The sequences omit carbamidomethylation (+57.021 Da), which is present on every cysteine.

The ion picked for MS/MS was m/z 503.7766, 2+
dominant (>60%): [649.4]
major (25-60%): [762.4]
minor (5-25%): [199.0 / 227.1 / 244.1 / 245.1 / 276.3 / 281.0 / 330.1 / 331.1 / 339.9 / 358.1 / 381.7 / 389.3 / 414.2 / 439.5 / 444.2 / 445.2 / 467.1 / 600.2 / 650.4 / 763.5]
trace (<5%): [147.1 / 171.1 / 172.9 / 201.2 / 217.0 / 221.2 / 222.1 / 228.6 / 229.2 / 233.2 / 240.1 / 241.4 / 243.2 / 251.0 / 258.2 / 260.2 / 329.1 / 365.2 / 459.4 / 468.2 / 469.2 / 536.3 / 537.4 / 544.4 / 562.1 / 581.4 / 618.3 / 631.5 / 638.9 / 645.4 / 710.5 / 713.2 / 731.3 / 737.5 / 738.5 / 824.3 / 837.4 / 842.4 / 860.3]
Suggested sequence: [Acetyl]-SDIFLIEK (80%); alternatively something unlisted (20%)
Precursor neutral mass: 1005.539 Da
Assignments: y_5 at 649.4 | y_6 at 762.4 | b_3 at 358.1 | b_2-H2O at 227.1 | y_3 at 389.3 | b_5-H2O at 600.2 | y_6²⁺ at 381.7 | y_6 13C at 763.5 | y_5 13C at 650.4 | y_2 at 276.3 | y_7²⁺ at 439.5 | b_6 at 731.3 | y_2-H2O at 258.2 | b_5 at 618.3 | b_7-H2O at 842.4 | y_1 at 147.1

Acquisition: The sample was prepared from Bacillus subtilis subsp. subtilis str. 168. The sample: strain: 168; material: cells; medium: LB; extract: anti-FLAG affinity pull-down, in-gel tryptic digest. The peptides result from digestion with trypsin. Spectra from Q Exactive Plus. Fragment masses are of low resolution, good to about 0.5 m/z.